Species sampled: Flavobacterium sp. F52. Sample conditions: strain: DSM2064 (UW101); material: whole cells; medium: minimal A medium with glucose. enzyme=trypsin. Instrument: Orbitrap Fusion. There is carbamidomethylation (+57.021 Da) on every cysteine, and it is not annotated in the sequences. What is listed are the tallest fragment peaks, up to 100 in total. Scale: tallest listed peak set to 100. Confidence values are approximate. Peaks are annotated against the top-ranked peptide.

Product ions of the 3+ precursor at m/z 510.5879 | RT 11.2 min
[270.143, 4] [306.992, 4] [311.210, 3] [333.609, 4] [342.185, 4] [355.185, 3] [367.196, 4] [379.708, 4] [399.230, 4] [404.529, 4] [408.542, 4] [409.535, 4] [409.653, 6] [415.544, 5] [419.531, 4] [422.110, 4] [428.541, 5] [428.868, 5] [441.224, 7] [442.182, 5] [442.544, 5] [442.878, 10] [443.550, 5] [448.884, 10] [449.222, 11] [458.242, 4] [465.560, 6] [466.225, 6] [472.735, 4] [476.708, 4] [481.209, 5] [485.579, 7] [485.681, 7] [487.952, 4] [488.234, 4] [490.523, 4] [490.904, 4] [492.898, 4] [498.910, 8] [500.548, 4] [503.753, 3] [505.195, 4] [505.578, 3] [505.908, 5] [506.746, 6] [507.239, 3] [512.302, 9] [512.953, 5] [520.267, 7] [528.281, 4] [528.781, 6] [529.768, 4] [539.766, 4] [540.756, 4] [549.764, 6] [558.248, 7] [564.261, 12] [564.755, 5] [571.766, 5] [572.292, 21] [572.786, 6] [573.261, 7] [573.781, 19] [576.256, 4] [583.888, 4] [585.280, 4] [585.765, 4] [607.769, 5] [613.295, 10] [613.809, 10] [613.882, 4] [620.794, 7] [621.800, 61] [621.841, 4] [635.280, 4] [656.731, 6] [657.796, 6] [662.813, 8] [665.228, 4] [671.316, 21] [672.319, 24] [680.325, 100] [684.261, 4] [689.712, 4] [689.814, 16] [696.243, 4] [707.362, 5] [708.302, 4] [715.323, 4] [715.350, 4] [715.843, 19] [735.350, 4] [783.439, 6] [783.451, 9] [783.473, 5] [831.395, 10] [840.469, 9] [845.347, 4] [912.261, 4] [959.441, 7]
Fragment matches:
783.451 → y7+
840.469 → y8+
528.781 → y10++
572.292 → y11++
415.544 → y12+++
680.325 → y13++
520.267 → y10-NH3++
613.809 → y12-H2O++
671.316 → y13-H2O++
571.766 → b12-NH3++
Sequence: GIDTSSEGGINKHSK
Match confidence: probable, 90%
Alternatives: none
PTMs: none
Formula: C62H104N20O25
Theoretical neutral mass: 1528.7481 Da
Precursor mass error: -4.1 ppm
Explained intensity: 25%
Backbone bonds with an ion: 6 of 14
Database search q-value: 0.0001
Neutral mass: 1528.742 Da
Order not shown by the fragments: G1-I2, S6-E7, G9-K15